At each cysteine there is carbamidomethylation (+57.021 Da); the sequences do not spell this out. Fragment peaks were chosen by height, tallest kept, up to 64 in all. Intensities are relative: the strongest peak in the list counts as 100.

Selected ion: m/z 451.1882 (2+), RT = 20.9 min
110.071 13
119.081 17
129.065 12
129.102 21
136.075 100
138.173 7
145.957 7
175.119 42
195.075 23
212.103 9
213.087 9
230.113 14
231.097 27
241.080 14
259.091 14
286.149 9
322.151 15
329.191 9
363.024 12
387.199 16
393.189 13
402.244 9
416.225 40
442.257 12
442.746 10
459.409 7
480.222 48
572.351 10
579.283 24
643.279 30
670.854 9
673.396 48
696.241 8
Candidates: {"EEYSAM[Oxidation]R": "confident, 99%"}
Chemical formula: C36H56N10O15S | Calculated mass: 900.3647 Da | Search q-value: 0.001 | Termini: one end was not made by the enzyme | Stretches of unproven order: none
Marked peaks: immonium Y 136.075, y4 480.222, y1 175.119, y4-CH4SO 416.225, y5 643.279, a2 231.097, y5-CH4SO 579.283, y2 322.151, b2 259.091, b2-H2O 241.080, y3 393.189, y3-CH4SO 329.191

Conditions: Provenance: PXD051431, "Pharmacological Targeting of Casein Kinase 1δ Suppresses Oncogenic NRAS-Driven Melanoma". Sample from Homo sapiens. The study asks how oncogenic NRAS Q61 mutants are stabilised in melanoma and identifies CK1δ and the deubiquitinase USP46 as regulators. Tandem affinity purification coupled to mass spectrometry was used to find interactors of FLAG-S-tagged NRAS Q61R and USP46, compared with an empty vector control, in melanoma cells. Sample conditions: material: cells; treatment: bait: FLAG-S-USP46; extract: tandem affinity purification (anti-FLAG then S-protein). Digestion was done with trypsin. Fragmentation: HCD; instrument: Q Exactive.